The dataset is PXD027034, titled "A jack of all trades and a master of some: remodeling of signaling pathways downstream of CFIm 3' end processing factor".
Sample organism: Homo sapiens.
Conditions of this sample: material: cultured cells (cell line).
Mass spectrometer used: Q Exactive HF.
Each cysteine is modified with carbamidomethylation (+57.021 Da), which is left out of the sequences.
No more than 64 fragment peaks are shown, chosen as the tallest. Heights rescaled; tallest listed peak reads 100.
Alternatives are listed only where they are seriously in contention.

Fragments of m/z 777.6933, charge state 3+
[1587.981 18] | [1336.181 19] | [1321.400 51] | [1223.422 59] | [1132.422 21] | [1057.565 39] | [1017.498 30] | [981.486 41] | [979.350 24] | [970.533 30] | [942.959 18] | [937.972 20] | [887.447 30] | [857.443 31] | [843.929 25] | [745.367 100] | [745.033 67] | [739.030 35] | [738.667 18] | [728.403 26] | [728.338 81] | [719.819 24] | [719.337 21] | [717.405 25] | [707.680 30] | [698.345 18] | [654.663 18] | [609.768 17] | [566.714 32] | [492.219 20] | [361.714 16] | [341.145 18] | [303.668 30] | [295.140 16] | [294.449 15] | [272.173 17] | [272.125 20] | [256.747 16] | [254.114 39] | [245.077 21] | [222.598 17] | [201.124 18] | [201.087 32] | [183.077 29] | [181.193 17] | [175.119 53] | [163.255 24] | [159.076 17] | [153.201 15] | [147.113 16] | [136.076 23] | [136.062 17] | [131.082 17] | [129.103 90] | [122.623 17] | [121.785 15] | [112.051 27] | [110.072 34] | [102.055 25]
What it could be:
#1 [+42.0106]-ASASTSKYNSHSLENES[+79.9663]IKR [confident, 99%]
Formula: C93H152N29O39P
Matched intensity: 41%
Precursor neutral mass: 2330.058 Da
Order not fixed by the main ion series: A1-S2, S4-K19
Marked peaks:
mz,ion
102.055,Imm-E
110.072,Imm-H
136.076,Imm-Y
175.119,y(1)+
183.077,b(2)-H2O+
201.087,b(2)+
254.114,b(3)-H2O+
272.125,b(3)+
341.145,b(4)-H2O+
698.345,y(12)-H3PO4++
728.403,y(6)-H3PO4+
745.033,p-H3PO4+++
745.367,p-H3PO4+++ 13C
843.929,y(14)-H3PO4++
857.443,y(7)-H3PO4+
887.447,y(15)-H3PO4++
937.972,y(16)-H3PO4++
970.533,y(8)-H3PO4+
981.486,y(17)-H3PO4++
1057.565,y(9)-H3PO4+